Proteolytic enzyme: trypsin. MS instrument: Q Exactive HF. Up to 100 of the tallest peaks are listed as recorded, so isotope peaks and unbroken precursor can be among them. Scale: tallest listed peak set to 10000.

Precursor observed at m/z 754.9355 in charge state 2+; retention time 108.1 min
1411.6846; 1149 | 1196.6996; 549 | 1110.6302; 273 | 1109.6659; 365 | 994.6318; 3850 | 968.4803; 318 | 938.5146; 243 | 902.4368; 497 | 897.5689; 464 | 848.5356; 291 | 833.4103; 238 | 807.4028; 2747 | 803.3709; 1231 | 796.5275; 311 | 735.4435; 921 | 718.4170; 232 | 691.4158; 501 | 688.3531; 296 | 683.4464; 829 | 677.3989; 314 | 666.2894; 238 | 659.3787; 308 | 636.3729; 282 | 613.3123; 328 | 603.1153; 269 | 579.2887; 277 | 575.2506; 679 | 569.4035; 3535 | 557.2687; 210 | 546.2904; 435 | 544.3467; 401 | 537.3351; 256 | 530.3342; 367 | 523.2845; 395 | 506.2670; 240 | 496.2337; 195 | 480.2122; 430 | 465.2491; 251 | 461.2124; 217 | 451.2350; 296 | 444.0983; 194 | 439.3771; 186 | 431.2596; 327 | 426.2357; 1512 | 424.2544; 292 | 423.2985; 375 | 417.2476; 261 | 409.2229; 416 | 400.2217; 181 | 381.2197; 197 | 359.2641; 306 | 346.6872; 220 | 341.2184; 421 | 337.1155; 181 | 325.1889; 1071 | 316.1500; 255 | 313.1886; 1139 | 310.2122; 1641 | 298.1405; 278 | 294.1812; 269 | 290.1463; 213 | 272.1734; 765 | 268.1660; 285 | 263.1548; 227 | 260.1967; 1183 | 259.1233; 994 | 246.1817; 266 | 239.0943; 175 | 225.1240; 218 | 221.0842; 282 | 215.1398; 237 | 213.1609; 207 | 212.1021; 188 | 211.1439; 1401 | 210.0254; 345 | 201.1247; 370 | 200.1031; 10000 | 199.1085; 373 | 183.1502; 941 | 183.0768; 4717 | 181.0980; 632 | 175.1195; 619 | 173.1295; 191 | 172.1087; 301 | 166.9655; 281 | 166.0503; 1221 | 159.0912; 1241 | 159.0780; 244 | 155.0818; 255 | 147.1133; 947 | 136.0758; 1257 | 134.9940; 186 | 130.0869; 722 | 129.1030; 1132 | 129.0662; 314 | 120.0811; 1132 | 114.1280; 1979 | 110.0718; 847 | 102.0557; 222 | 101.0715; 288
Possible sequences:
  AQLSDPTLNPLVLK | high, 99%
Calculated monoisotopic mass: 1507.8610 Da
Mass error: -3.0 ppm
Matched intensity: 57%
Bonds covered: 11 of 13
Measured neutral mass: 1507.856 Da
Residues the ladder does not order: A1-Q2, P10-L11
Peaks accounted for:
* 200.1031 = b2
* 183.0768 = b2-NH3
* 994.6318 = y9
* 569.4035 = y5
* 310.2122 = internal PLV
* 426.2357 = internal PTLN
* 211.1439 = internal PL
* 260.1967 = y2
* 313.1886 = b3
* 129.1030 = y1-H2O
* 325.1889 = internal LNP
* 147.1133 = y1
* 183.1502 = internal PL-CO
* 683.4464 = y6
* 130.0869 = y1-NH3
* 181.0980 = internal PT-H2O
* 1196.6996 = y11
* 897.5689 = y8
* 523.2845 = internal PTLNP
* 423.2985 = internal PLVL
* 199.1085 = internal PT
* 201.1247 = internal LS
* 1109.6659 = y10
* 796.5275 = y7
* 359.2641 = y3
* 172.1087 = a2
* 424.2544 = internal NPLV
* 101.0715 = immonium Q
* 636.3729 = internal PTLNPL
* 298.1405 = internal LSD-H2O
* 316.1500 = internal LSD
* 215.1398 = internal TL
* 213.1609 = internal LV
* 173.1295 = internal LS-CO
* 212.1021 = internal NP
* 400.2217 = b4